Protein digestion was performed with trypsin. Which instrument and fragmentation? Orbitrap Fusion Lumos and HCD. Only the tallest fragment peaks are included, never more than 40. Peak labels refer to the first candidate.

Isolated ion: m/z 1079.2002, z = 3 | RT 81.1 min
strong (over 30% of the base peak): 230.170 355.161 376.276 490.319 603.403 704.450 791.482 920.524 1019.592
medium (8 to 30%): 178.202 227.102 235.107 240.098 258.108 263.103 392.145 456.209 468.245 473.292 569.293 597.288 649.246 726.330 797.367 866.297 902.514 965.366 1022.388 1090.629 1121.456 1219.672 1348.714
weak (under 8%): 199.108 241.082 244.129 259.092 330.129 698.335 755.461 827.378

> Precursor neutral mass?
Using (m/z − 1.00728) × 3, the mass is 3234.579 Da.

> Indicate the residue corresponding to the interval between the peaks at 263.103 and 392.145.
Taking the difference yields 129.042, in agreement with glutamate (E), residue mass 129.043.

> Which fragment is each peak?
y1 +K[TMT6plex] at 376.276 | y2 +N at 490.319 | y3 +I at 603.403 | y4 +T at 704.450 | y5 +S at 791.482 | y6 +E at 920.524 | y7 +V at 1019.592 | y8 +A at 1090.629 | y9 +E at 1219.672 | y10 +E at 1348.714 | b2 +DF at 263.103 | b3 +E at 392.145 | b5 +QE at 649.246 | b7 +C[Carbamidomethyl]G at 866.297 | b8 +V at 965.366 | b9 +G at 1022.388 | b10 +V at 1121.456 | y2-17 at 473.292 | y6-18 at 902.514 | a2 at 235.107 | int TP at 199.108 | int PE at 227.102 | int EQ-18 at 240.098 | int EE-18 at 241.082 | int EQ at 258.108 | int EE at 259.092 | int EEA at 330.129 | int PEQ at 355.161 | int TPEQ at 456.209 | int PEQI at 468.245 | int PEQIE at 597.288 | int PEQIEE at 726.330 | tag ion at 230.170

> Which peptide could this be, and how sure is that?
DFEQEC[Carbamidomethyl]GVGVVVTPEQIEEAVESTINK[TMT6plex]
Confidence: confident, 99%
Lower-ranked matches: none in contention

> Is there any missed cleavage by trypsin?
Zero.

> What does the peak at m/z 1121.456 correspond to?
m/z 1121.456 is due to b10, that is, the first 10 residues (DFEQECGVGV), charge 1+.

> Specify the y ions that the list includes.
y1, y2, y3, y4, y5, y6, y7, y8, y9 and y10.

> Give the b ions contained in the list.
b2, b3, b5, b7, b8, b9 and b10.